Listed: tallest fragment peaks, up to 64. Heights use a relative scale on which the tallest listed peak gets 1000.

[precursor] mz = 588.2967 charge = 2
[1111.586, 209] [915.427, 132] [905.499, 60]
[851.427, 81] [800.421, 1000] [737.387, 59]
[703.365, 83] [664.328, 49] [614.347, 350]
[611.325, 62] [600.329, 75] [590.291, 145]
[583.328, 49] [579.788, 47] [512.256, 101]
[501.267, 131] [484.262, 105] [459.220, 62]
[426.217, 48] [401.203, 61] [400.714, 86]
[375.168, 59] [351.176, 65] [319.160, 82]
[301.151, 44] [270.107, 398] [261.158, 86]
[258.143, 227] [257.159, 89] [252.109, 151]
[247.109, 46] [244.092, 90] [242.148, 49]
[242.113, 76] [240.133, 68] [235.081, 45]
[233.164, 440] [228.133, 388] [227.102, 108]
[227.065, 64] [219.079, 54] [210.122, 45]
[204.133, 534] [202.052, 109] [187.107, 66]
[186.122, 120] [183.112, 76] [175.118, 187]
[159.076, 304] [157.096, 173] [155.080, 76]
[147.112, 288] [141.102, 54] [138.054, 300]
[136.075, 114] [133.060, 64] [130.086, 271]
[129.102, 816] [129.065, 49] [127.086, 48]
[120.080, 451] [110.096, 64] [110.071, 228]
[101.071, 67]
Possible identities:
1) FINHVM[Oxidation]VDGK, 99%
Formula: C52H82N14O15S
Calculated mass: 1174.5805 Da
Mass error: -1.4 ppm
Matched intensity: 43%
Bonds covered: 6 of 9
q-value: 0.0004
Observed mass: 1174.579 Da
Order not shown by the fragments: F1-I2, N3-H4, M6-V7
Ion assignments: {"imm(H)": 110.071, "imm(F)": 120.080, "y1-H2O": 129.102, "y1-NH3": 130.086, "y1": 147.112, "y2-H2O": 186.122, "y2-NH3": 187.107, "y2": 204.133, "a2": 233.164, "b2": 261.158, "y3-H2O": 301.151, "y3": 319.160, "int. NHV": 351.176, "a4": 484.262, "y5-CH4SO": 501.267, "b4": 512.256, "a5": 583.328, "y6-CH4SO": 600.329, "b5": 611.325, "y6": 664.328, "y7-CH4SO": 737.387, "y8-CH4SO": 851.427, "y8": 915.427}

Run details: Digested with trypsin. The instrument was Q Exactive. Multiply charged fragments may be listed at their singly charged m/z, since the data were charge-deconvoluted.